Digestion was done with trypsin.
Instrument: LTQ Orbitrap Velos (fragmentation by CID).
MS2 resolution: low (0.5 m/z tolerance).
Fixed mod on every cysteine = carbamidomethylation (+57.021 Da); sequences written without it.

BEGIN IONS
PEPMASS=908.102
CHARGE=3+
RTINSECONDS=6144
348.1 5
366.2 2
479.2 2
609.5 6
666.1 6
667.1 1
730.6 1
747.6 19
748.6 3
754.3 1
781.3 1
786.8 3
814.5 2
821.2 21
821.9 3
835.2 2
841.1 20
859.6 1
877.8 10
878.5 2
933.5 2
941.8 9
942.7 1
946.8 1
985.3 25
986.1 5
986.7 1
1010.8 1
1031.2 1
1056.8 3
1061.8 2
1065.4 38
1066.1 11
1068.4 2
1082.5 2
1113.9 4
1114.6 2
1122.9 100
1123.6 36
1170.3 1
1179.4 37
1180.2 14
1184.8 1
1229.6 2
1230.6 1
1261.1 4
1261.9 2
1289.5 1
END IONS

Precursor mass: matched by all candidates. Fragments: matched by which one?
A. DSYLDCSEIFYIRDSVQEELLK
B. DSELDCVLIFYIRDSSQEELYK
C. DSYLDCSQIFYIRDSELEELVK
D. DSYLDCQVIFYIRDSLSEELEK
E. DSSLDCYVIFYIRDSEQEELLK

Candidate C. Count of matched b and y ions: 11 for A, 2 for B, 21 for C, 9 for D and 4 for E.

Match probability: 0.99
Ions assigned: b3-H2O 348.1, b3 366.2, b4 479.2, y10++ 609.5, y11++ 666.1, y12++ 747.6, y19+++ 786.8, y13++ 821.2, b7 or y20+++ 841.1, y14++ 877.8, y15++ 941.8, y16++ 985.3, y17++ 1065.4, y18++ 1122.9, y19++ 1179.4, y20++ 1261.1